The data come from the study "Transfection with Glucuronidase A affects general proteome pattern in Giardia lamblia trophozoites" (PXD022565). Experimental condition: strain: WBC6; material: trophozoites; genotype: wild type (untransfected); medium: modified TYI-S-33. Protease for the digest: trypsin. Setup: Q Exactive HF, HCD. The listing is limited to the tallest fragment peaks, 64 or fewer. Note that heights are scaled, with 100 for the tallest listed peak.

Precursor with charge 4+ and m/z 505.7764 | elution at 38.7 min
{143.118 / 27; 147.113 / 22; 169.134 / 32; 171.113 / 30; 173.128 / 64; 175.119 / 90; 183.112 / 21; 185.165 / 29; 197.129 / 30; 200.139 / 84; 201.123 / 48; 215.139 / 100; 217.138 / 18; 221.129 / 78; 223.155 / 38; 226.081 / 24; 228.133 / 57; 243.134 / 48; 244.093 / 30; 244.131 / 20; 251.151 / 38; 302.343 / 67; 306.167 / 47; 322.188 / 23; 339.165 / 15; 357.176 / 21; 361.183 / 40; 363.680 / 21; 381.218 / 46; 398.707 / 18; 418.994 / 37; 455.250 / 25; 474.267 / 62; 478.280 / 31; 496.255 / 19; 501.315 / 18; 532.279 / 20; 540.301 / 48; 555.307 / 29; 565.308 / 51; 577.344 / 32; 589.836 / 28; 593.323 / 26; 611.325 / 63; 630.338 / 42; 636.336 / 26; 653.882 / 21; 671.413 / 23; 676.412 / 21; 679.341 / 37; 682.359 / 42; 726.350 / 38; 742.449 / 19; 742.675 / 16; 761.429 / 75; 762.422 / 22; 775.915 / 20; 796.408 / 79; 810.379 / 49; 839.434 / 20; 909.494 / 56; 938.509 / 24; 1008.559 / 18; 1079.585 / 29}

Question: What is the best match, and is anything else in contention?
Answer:
1. IENLEDKVAVLNAHLADR: confident

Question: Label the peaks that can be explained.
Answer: y1 at 175.119 | a2 at 215.139 | b2 at 243.134 | y5++ at 306.167 | internal AHL at 322.188 | b3-H2O at 339.165 | b3 at 357.176 | y3 at 361.183 | y7++ at 398.707 | y8++ at 455.250 | y4 at 474.267 | y10++ at 540.301 | y15+++ at 555.307 | y11++ at 589.836 | y16+++ at 593.323 | y5 at 611.325 | y17+++ at 636.336 | y12++ at 653.882 | y6 at 682.359 | y14++ at 775.915 | y7 at 796.408 | y8 at 909.494 | y9 at 1008.559 | y10 at 1079.585